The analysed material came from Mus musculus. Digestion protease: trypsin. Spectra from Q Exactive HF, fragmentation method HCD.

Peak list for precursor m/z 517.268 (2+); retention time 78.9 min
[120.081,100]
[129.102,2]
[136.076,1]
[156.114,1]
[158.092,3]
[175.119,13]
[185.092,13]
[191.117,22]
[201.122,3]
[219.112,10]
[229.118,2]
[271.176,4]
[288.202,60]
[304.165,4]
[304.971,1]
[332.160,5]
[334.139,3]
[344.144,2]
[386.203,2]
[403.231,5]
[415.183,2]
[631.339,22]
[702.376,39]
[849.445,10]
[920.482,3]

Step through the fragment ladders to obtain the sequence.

In neutral form, the 2+ precursor at m/z 517.268 has a mass of 1032.521 Da.

We read the y series from the C-terminus, starting from water plus a proton (19.018):
y1 175.119: +156.101 = R
y2 288.202: +113.083 = L/I
y3 403.231: +115.029 = D
y5 631.339: +228.108 = a gap, perhaps D + L/I, or E + V, or M + P
y6 702.376: +71.037 = A
y7 849.445: +147.069 = F
y8 920.482: +71.037 = A
How far from the last y ion to MH+? 113.05 = A with the terminal +42.01

b series, N-terminal end first, starting from the mass of a proton (1.007):
b2 185.092: +184.085 = a gap, perhaps P + S
b3 332.160: +147.068 = F

Putting the steps together: (ac)-AAFA<gap 228.108>DLR. This is not a full sequence. I and L are not distinguished.

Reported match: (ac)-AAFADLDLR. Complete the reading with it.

The gap of 228.108 is DL, calculated 228.111.
Calculated mass 1032.524 Da; observed 1032.521 Da.

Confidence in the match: secure, 99%
Fragment ions: 120.081 [immonium F], 158.092 [y1-NH3], 175.119 [y1], 185.092 [b2], 191.117 [int. AF-CO], 201.122 [int. DL-CO], 219.112 [int. AF], 229.118 [int. DL], 271.176 [y2-NH3], 288.202 [y2], 304.165 [a3], 332.160 [b3], 334.139 [int. FAD], 344.144 [int. DLD], 386.203 [y3-NH3], 403.231 [y3], 415.183 [int. ADLD], 631.339 [y5], 702.376 [y6], 849.445 [y7], 920.482 [y8]